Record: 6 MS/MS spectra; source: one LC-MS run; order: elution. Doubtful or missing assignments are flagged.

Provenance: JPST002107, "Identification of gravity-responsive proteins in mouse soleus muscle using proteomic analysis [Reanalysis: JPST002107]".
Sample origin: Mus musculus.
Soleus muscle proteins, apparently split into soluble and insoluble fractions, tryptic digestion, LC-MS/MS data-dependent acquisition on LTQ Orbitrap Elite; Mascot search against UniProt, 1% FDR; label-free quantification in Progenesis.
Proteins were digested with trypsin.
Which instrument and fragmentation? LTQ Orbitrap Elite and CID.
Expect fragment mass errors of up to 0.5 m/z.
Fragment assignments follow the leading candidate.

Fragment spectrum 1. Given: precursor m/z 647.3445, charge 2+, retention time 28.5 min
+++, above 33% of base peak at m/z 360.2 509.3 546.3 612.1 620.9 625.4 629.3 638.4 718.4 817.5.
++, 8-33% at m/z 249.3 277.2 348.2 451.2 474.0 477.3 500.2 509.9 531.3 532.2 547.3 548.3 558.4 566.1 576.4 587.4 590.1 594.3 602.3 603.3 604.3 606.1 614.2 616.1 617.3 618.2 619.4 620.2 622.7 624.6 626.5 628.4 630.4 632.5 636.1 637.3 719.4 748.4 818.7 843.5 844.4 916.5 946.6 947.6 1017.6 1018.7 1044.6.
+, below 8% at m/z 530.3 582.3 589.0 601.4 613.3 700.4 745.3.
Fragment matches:
- y2 +K(cam)R, 360.2
- y4 +GE, 546.3
- y6 +AT, 718.4
- y7 +V, 817.5
- y8 +E, 946.6
- y8++, 474.0
- y9 +A, 1017.6
- y9++, 509.3
- y10++ +L, 566.1
- b2 +YL, 277.2
- b3 +A, 348.2
- b4 +E, 477.3
- b5 +V, 576.4
- b7 +AT, 748.4
- y6-H2O, 700.4
- b5-H2O, 558.4
- b6-H2O, 629.3
- b9-H2O, 916.5
- a2, 249.3
- a6, 619.4
- p-H2O++, 638.4
- y4 M+1, 547.3
- y6 M+1, 719.4
- y7 M+1, 818.7
- y8 M+1, 947.6
- y9 M+1, 1018.7
ID: YLAEVATGEK(cam)R [favoured]
Precursor neutral mass: 1292.674 Da

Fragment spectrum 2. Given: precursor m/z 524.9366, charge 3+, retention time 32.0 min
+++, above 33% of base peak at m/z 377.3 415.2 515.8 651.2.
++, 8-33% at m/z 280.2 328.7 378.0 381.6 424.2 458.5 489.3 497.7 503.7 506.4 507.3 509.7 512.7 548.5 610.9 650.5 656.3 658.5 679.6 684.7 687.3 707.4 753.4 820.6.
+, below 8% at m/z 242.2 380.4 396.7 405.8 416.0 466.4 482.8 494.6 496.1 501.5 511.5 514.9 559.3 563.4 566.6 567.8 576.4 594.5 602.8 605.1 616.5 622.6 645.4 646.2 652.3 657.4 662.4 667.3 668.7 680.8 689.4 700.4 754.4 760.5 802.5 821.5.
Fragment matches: nothing assigned
ID: no confident match
Precursor neutral mass: 1571.788 Da

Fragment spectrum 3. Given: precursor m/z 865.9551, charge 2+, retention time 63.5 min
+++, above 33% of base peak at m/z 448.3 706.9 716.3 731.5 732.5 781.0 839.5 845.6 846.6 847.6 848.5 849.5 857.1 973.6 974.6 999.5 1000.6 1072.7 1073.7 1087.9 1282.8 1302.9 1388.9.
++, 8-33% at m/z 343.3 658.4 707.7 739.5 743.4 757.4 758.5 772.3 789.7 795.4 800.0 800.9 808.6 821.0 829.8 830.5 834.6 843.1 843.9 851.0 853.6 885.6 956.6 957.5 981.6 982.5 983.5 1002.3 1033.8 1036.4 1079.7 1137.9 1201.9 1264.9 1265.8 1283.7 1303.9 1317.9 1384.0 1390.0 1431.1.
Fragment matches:
- y4, 448.3
- y7 +PSV, 731.5
- y8 +N, 845.6
- y9 +Q, 973.6
- y10 +V, 1072.7
- y12 +TE, 1302.9
- y13++ +Q, 716.3
- b5, 658.4
- b6 +V, 757.4
- b7 +Q, 885.6
- b8 +N, 999.5
- b11 +PSV, 1282.8
- b14++ +TSK, 800.0
- y9-NH3, 956.6
- b6-H2O, 739.5
- b8-H2O, 981.6
- b8-NH3, 982.5
- b9-NH3, 1079.7
- b11-NH3, 1265.8
- y7 M+1, 732.5
- b6 M+1, 758.5
- y8 M+1, 846.6
- y9-NH3 M+1, 957.5
- y9 M+1, 974.6
- b8-NH3 M+1, 983.5
- y10 M+1, 1073.7
- b11 M+1, 1283.7
- y12 M+1, 1303.9
ID: WLQTEVQNPSVTSKI at M+1 [probable]
Modified residues: none
Precursor neutral mass: 1729.896 Da (M+1 peak)
Order taken from the database: W1-L2, T4-E5, P9-V11, T12-K14

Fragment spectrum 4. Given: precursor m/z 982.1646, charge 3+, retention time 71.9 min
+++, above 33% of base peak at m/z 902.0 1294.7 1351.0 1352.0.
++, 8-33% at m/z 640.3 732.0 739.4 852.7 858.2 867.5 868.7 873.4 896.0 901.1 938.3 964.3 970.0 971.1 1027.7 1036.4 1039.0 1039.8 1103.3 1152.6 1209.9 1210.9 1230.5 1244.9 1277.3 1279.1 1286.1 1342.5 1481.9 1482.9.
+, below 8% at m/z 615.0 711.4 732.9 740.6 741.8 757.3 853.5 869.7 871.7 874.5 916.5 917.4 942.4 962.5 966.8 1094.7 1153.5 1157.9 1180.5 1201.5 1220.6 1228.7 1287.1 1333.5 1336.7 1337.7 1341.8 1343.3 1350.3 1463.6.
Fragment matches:
- y7, 873.4
- y10 +NKI, 1228.7
- y10++, 615.0
- y12++ +AY, 732.0
- y17++, 1039.0
- y18++ +K, 1103.3
- y19++ +V, 1152.6
- y21++ +HN(deam), 1279.1
- y22+++ +F, 902.0
- b12, 1482.9
- b17++, 1036.4
- b20++ +C(cam)QE, 1244.9
- b21++ +V, 1294.7
- b22++ +L, 1351.0
- b16-H2O++, 971.1
- b17-H2O++, 1027.7
- y7 M+1, 874.5
ID: LQFHN(deam)VKPEC(cam)LDAYNKIC(cam)QEVLPK [favoured]; alternatively LQ(deam)FHNVKPEC(cam)LDAYNKIC(cam)QEVLPK [outside chance]
The site of the modification is ambiguous.
Precursor neutral mass: 2943.472 Da

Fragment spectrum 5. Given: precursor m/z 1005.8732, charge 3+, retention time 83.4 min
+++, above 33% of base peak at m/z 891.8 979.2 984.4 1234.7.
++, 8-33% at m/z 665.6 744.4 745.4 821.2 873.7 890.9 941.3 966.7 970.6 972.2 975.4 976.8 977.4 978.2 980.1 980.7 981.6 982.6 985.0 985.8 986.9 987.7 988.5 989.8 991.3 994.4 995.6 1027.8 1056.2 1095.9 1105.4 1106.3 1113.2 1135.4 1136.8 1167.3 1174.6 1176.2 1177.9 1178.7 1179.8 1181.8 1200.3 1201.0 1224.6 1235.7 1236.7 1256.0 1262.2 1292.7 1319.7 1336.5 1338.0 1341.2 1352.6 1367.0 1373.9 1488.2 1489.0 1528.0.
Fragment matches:
- y6, 665.6
- y10, 1179.8
- y16++, 891.8
- y20++, 1113.2
- y22++ +SS, 1200.3
- b11, 1234.7
- b14 +PPV, 1528.0
- b21++, 1176.2
- y25++ or y12-H2O, 1373.9
- b11 M+1, 1235.7
ID: LRSLFSSAENEPPVPLVGN(deam)WRPPQPVK [uncertain]; alternatively LRSLFSSAEN(deam)EPPVPLVGNWRPPQPVK [outside chance]
The site of the modification is ambiguous.
Precursor neutral mass: 3014.598 Da

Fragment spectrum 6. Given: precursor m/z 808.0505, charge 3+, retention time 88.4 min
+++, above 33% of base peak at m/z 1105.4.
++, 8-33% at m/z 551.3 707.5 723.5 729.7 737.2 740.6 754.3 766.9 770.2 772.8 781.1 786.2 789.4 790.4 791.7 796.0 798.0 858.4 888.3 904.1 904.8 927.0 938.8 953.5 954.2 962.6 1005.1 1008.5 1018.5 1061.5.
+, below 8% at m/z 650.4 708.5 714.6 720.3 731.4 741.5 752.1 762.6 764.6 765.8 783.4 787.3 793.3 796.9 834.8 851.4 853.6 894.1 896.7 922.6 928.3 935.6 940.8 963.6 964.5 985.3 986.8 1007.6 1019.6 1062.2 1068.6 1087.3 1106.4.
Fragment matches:
- y5, 551.3
- y6 +V, 650.4
- y7 +G, 707.5
- y9 +EV, 935.6
- y16++, 954.2
- y17++ +E, 1018.5
- y19++ +SS, 1105.4
- b14++, 858.4
- y8-NH3, 789.4
ID: LVSSENFDDYMK(cm)EVGVGFATR [outside chance]
Precursor neutral mass: 2421.130 Da